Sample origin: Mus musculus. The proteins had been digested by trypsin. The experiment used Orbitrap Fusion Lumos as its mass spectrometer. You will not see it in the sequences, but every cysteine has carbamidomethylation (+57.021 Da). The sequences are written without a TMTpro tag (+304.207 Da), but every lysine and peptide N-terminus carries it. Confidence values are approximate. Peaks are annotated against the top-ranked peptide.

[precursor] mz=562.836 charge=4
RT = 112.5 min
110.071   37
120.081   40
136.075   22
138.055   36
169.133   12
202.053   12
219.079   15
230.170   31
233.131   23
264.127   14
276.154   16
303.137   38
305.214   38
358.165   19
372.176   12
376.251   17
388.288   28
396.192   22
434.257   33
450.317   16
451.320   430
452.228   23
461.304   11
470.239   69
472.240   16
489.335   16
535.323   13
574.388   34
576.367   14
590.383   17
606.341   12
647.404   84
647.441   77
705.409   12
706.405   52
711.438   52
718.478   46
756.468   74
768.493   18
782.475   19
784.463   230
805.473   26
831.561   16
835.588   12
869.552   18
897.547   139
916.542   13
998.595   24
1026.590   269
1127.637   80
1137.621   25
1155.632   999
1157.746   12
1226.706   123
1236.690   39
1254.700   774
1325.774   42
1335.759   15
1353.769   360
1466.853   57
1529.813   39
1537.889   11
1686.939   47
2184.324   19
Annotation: imm(H) 110.071, internal-AM(ox) 219.079, tag ion 305.214, internal-LEE 372.176, b(1) 376.251, y(1) 451.320, b(2) 489.335, b(3) 590.383, b(4) 647.404, y(3)-64 647.441, y(3) 711.438, y(4)-64 718.478, a(5) 756.468, y(4) 782.475, b(5) 784.463, y(5)-64 831.561, a(6) 869.552, b(6) 897.547, a(7) 998.595, b(7) 1026.590, a(8) 1127.637, b(8)-18 1137.621, b(8) 1155.632, a(9) 1226.706, b(9)-18 1236.690, b(9) 1254.700, a(10) 1325.774, b(10)-18 1335.759, b(10) 1353.769, b(11) 1466.853, b(12) 1537.889
Rank 1: ALTGHLEEVVLAM(ox)LK
Conf.: near certain
Other possibilities: none in contention
Modified residues: oxidation on M13
Share of listed intensity explained: 84%
Cleavages seen: 13 of 14
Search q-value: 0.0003
Protein match: Annexin A1 (Anxa1, P10107)
Location: 99-113
Species: Mus musculus
Order taken from the database: M13-L14